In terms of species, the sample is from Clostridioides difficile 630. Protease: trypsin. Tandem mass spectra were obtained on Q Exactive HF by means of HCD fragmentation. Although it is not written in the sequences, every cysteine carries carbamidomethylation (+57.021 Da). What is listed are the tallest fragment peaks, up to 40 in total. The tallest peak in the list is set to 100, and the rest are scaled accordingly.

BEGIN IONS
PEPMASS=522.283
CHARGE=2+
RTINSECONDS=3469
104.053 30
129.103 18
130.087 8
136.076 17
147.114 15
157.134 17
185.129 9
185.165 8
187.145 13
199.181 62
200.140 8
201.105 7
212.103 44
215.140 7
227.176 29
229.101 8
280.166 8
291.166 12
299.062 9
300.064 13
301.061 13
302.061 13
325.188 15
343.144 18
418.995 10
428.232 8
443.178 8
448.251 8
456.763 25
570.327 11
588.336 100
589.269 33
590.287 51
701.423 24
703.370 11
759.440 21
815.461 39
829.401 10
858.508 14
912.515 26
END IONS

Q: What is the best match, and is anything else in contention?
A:
  MPNLPSLGSK - 99%

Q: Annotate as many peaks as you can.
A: 147.11 is y1; 291.17 is y3; 588.34 is y6; 701.42 is y7; 815.46 is y8; 912.52 is y9; 456.76 is y9 2+; 229.10 is b2; 343.14 is b3; 129.10 is y1-H2O; 130.09 is y1-NH3; 570.33 is y6-H2O; 448.25 is y9-NH3 2+; 201.11 is a2; 212.10 is int PN; 325.19 is int PNL; 104.05 is Imm-M